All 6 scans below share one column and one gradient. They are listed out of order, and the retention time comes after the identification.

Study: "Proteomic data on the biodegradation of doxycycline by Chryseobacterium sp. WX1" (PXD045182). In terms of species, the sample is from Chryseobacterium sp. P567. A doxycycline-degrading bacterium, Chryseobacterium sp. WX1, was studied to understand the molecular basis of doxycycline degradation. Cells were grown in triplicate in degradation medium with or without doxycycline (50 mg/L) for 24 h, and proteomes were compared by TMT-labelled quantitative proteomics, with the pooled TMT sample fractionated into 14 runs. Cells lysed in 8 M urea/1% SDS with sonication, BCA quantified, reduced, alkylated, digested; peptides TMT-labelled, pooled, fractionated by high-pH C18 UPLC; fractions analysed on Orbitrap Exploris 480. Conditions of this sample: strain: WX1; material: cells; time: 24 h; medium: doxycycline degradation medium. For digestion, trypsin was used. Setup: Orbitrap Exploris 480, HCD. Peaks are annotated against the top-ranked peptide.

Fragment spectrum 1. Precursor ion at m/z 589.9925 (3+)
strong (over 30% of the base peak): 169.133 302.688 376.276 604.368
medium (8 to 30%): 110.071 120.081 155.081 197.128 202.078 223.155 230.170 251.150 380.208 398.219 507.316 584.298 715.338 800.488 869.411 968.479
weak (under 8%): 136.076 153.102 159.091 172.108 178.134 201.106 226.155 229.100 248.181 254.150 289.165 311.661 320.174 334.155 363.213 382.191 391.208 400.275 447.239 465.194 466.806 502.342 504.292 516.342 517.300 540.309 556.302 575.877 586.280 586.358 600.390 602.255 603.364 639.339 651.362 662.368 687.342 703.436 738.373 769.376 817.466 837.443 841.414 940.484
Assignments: Imm-H at 110.071 | Imm-F at 120.081 | internal PG at 155.081 | Imm-W at 159.091 | internal VP-28 at 169.133 | internal VP at 197.128 | internal MP-28 at 201.106 | a2 at 223.155 | internal MP at 229.100 | cleaved tag at 230.170 | b2 at 251.150 | internal PGV at 254.150 | y3^2 at 302.688 | internal FW at 334.155 | y1 at 376.276 | b3-18 at 380.208 | b3 at 398.219 | internal IFW at 447.239 | internal FWM at 465.194 | y2 at 507.316 | a4 at 556.302 | b4 at 584.298 | y3-18 at 586.358 | y3 at 604.368 | a5 at 687.342 | y4 at 703.436 | b5 at 715.338 | y5 at 800.488 | a7 at 841.414 | b7 at 869.411 | a8 at 940.484 | b8 at 968.479
Top hit: HIFWMPGVPVPMK(+229.16)
Estimated confidence: 0.99
RT: 40.2 min

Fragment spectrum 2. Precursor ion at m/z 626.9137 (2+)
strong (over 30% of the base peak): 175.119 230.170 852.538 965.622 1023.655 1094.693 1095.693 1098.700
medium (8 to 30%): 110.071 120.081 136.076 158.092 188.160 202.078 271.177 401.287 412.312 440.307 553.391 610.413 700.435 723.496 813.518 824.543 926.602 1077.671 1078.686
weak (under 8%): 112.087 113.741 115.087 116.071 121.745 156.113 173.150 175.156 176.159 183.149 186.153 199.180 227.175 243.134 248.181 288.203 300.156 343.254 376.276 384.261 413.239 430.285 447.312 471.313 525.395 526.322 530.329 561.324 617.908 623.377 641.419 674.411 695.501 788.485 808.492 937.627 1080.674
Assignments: Imm-R-17 at 112.087 | y1-17 at 158.092 | y1 at 175.119 | internal IL-28 at 199.180 | internal IL at 227.175 | cleaved tag at 230.170 | internal LE at 243.134 | y2-17 at 271.177 | y2 at 288.203 | internal GLE at 300.156 | y3-17 at 384.261 | y3 at 401.287 | a2 at 412.312 | internal LGLE at 413.239 | b2 at 440.307 | a3 at 525.395 | y4 at 530.329 | b3 at 553.391 | b4 at 610.413 | prec-18^2 at 617.908 | a5 at 695.501 | y6 at 700.435 | b5 at 723.496 | y7 at 813.518 | a6 at 824.543 | b6 at 852.538 | y8 at 926.602 | a7 at 937.627 | b7 at 965.622
Top hit: (+229.16)-PILGLEIIR
Estimated confidence: 0.99
RT: 41.4 min

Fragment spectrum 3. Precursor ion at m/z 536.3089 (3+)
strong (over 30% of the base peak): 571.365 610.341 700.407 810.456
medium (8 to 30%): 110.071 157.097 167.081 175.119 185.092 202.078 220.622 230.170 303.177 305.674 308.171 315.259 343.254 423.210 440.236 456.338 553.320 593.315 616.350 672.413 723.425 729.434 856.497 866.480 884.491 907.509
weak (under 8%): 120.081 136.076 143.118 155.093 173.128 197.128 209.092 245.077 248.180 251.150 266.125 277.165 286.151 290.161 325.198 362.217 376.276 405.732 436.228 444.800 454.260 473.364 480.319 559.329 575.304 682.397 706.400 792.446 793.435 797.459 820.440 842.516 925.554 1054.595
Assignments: Imm-H at 110.071 | internal PS-28 at 157.097 | internal PS-18 at 167.081 | y1 at 175.119 | internal PS at 185.092 | y3^2 at 220.622 | cleaved tag at 230.170 | internal DE at 245.077 | internal LH at 251.150 | internal HQ at 266.125 | y4^2 at 277.165 | y2-17 at 286.151 | y2 at 303.177 | y5^2 at 305.674 | internal GLH at 308.171 | a1 at 315.259 | b1 at 343.254 | y6^2 at 362.217 | y7^2 at 405.732 | y3-17 at 423.210 | internal GLHQ at 436.228 | y3 at 440.236 | y8^2 at 454.260 | b2 at 456.338 | y4 at 553.320 | b3 at 571.365 | y5-17 at 593.315 | y5 at 610.341 | a4 at 672.413 | b4-18 at 682.397 | b4 at 700.407 | y6-17 at 706.400 | y6 at 723.425 | y7-18 at 792.446 | y7-17 at 793.435 | b5 at 797.459 | y7 at 810.456 | a6 at 856.497 | b6-18 at 866.480 | b6 at 884.491 | y8 at 907.509 | b8 at 1054.595
Top hit: (+229.16)-ILDEPSIGLHQR
Estimated confidence: 0.99
RT: 27.9 min

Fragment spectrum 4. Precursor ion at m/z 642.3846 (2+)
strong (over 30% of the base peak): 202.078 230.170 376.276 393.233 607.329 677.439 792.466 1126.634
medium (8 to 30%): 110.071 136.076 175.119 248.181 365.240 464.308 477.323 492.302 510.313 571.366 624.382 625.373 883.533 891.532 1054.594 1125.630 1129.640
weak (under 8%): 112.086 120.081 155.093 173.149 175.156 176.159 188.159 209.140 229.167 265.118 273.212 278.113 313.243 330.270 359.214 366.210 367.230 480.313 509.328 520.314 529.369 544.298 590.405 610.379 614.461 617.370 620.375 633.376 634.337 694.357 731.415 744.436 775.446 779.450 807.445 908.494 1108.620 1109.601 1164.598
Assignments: Imm-Y at 136.076 | cleaved tag at 230.170 | a1 at 365.240 | y1 at 376.276 | b1 at 393.233 | a2 at 464.308 | y2 at 477.323 | b2 at 492.302 | y3 at 590.405 | b3 at 607.329 | prec-18^2 at 633.376 | y4 at 677.439 | b4 at 694.357 | y5-17 at 775.446 | a5 at 779.450 | y5 at 792.466 | b5 at 807.445 | y6 at 891.532 | b6 at 908.494
Top hit: (+229.16)-YVN(+0.98)SLTK(+229.16)
Estimated confidence: 0.99
RT: 24.5 min

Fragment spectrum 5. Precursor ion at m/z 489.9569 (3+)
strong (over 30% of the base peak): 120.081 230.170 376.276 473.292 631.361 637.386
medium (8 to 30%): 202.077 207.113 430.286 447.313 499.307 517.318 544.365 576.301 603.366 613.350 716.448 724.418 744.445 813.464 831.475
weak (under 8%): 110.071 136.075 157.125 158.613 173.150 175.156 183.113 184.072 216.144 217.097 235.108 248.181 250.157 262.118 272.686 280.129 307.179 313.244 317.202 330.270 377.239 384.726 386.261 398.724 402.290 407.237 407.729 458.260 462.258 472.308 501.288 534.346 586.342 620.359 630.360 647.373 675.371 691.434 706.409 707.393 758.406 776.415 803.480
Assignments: Imm-F at 120.081 | internal SF-28 at 207.113 | internal SF-18 at 217.097 | cleaved tag at 230.170 | internal SF at 235.108 | internal FN at 262.118 | b1 at 317.202 | y1 at 376.276 | a2 at 402.290 | b2 at 430.286 | y2-18 at 472.308 | y2-17 at 473.292 | b3-18 at 499.307 | b3 at 517.318 | a4 at 603.366 | b4-18 at 613.350 | y3-17 at 620.359 | b4 at 631.361 | y3 at 637.386 | y4-18 at 706.409 | y4-17 at 707.393 | a5 at 716.448 | y4 at 724.418 | b5 at 744.445 | a6 at 803.480 | b6-18 at 813.464 | b6 at 831.475
Top hit: (+229.16)-SLSNLSFNK(+229.16)
Estimated confidence: 0.99
RT: 31.8 min

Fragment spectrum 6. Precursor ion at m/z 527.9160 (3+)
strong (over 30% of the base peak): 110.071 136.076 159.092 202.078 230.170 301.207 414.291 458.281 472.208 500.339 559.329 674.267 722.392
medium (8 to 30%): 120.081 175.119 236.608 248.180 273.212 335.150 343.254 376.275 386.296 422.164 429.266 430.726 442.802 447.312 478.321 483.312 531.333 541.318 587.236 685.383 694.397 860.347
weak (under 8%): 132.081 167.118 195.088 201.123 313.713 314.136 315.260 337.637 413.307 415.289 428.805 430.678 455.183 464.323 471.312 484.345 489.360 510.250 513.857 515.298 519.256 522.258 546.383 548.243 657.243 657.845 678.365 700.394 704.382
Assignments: Imm-H at 110.071 | Imm-Y at 136.076 | Imm-W at 159.092 | y1 at 175.119 | cleaved tag at 230.170 | y3^2 at 236.608 | a1 at 315.260 | y2 at 335.150 | y5^2 at 337.637 | b1 at 343.254 | y6-17^2 at 422.164 | y6^2 at 430.678 | y3-17 at 455.183 | b2 at 458.281 | y3 at 472.208 | a3 at 531.333 | b3-18 at 541.318 | b3 at 559.329 | y4 at 587.236 | y5-17 at 657.243 | y5 at 674.267 | a4 at 694.397 | b4-18 at 704.382 | b4 at 722.392 | y6 at 860.347
Top hit: (+229.16)-LDTYWSDHC(+57.02)R
Estimated confidence: 0.99
RT: 25.4 min